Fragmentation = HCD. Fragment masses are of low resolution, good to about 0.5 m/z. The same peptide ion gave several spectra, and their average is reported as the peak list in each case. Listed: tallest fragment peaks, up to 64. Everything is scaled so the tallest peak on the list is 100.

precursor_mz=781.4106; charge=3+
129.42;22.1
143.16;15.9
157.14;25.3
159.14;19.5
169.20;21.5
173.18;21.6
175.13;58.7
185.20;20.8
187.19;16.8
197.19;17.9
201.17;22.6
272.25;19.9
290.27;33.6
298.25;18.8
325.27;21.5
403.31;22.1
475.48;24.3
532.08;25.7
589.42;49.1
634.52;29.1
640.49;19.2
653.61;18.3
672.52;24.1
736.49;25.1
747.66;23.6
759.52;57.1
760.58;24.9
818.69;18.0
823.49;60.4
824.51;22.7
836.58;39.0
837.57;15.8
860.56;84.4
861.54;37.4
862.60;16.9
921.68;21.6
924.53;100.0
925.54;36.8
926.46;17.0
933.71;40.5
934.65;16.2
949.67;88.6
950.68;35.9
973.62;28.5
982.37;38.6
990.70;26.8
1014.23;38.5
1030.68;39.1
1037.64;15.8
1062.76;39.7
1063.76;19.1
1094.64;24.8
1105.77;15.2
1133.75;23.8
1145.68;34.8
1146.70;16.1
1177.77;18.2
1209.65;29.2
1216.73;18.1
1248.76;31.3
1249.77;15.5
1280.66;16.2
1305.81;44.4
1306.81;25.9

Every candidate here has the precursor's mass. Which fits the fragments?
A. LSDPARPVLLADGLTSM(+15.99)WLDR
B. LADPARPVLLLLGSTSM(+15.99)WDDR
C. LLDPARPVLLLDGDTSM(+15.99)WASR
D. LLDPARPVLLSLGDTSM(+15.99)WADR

Choose A, LSDPARPVLLADGLTSM(+15.99)WLDR. b and y ions with a match: 24 for A, 7 for B, 2 for C and 4 for D.

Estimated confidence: 98%
Peak identities:
157.14 → y(1)-H2O
159.14 → immonium W
173.18 → a(2)
175.13 → y(1)
201.17 → b(2)
272.25 → y(2)-H2O
290.27 → y(2)
298.25 → b(3)-H2O
403.31 → y(3)
475.48 → b(9)^2
532.08 → b(10)^2
589.42 → y(4)
640.49 → b(6)
653.61 → b(13)^2
736.49 → y(5)
823.49 → y(6)
824.51 → y(6) iso1
836.58 → b(8)
837.57 → b(8) iso1
924.53 → y(7)
925.54 → y(7) iso1
949.67 → b(9)
950.68 → b(9) iso1
1014.23 → y(18)^2
1037.64 → y(8)
1062.76 → b(10)
1063.76 → b(10) iso1
1094.64 → y(9)
1133.75 → b(11)
1209.65 → y(10)
1248.76 → b(12)
1249.77 → b(12) iso1
1280.66 → y(11)
1305.81 → b(13)
1306.81 → b(13) iso1